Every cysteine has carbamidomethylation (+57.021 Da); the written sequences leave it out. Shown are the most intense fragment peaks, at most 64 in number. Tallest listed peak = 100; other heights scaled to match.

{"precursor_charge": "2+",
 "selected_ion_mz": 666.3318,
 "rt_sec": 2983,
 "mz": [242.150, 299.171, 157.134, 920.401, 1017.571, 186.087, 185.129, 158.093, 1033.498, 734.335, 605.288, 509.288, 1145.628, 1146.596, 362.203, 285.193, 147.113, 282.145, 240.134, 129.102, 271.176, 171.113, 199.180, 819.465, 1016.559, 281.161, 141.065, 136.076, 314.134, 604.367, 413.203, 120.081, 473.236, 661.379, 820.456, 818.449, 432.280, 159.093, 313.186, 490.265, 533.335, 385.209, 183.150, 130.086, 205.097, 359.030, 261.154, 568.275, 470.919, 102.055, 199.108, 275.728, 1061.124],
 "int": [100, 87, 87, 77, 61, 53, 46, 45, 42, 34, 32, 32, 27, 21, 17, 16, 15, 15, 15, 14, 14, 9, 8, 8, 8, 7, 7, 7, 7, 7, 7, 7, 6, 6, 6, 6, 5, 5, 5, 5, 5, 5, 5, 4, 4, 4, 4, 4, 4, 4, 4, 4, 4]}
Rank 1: NALIWEDQTGGK 99%
Modified residues: none | Chemical formula: C58H90N16O20 | Calculated monoisotopic mass: 1330.6517 Da | Error: -2.0 ppm | Intensity explained: 62% | Backbone bonds with an ion: 9 of 11 | Protein: Acyl--CoA ligase (PV946_04275, A0AAP4DH55) | Observed mass: 1330.649 Da | Residues the ladder does not order: N1-A2
Fragment assignments:
ion	m/z
imm E	102.06
y1-H2O	129.10
y1-NH3	130.09
y1	147.11
int(AL-CO)	157.13
a2	158.09
imm W	159.09
int(AL)	185.13
b2	186.09
y3	261.15
a3	271.18
b3-H2O	281.16
b3-NH3	282.15
b3	299.17
y4	362.20
y5-NH3	473.24
y5	490.27
y6	605.29
y7	734.34
y8	920.40
y9	1033.50
y10	1146.60

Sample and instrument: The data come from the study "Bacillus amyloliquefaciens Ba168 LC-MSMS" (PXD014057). Derived from Bacillus amyloliquefaciens. Culture supernatant proteins precipitated with ammonium sulfate, FASP digestion with trypsin, C18 desalting; nanoLC-MS/MS on C18 (60 min gradient) with Q Exactive, positive mode, data-dependent top10 HCD. Conditions of this sample: strain: Ba168 (CGMCC 6462); material: culture supernatant proteins; medium: inorganic nitrogen medium (glucose, ammonium sulfate); time: 72 h; extract: ammonium sulfate precipitate, tryptic digest. The enzyme used for digestion was trypsin. Which instrument? Q Exactive.